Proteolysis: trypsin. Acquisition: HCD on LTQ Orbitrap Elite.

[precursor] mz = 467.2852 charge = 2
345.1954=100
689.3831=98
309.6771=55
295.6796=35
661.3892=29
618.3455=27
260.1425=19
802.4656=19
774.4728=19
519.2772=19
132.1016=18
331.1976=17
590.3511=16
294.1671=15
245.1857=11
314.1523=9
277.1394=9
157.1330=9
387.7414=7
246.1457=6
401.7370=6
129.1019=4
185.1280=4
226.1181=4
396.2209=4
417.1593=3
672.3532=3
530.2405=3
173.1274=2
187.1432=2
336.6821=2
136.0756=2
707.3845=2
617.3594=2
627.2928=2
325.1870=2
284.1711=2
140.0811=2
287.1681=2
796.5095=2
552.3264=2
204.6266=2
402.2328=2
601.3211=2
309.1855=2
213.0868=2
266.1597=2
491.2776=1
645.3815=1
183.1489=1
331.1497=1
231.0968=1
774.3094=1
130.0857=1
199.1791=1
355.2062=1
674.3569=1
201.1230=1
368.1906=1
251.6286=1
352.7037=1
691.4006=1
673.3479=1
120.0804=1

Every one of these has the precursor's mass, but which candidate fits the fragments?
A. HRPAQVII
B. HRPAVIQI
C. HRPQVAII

HRPQVAII, choice C. Matched b and y ion counts: 8 for A, 5 for B and 12 for C.

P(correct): 99%
Peaks accounted for:
y1 132.1016
int AI-CO 157.1330
int AI 185.1280
int PQ 226.1181
y2 245.1857
b4-NH3(2+) 251.6286
b4(2+) 260.1425
b2-NH3 277.1394
b2 294.1671
b5(2+) 309.6771
int PQV 325.1870
b6-NH3(2+) 336.6821
b6(2+) 345.1954
int PQVA 396.2209
b7(2+) 401.7370
b4 519.2772
a5 590.3511
b5-NH3 601.3211
b5 618.3455
a6 661.3892
b6-NH3 672.3532
b6 689.3831
a7 774.4728
y7 796.5095
b7 802.4656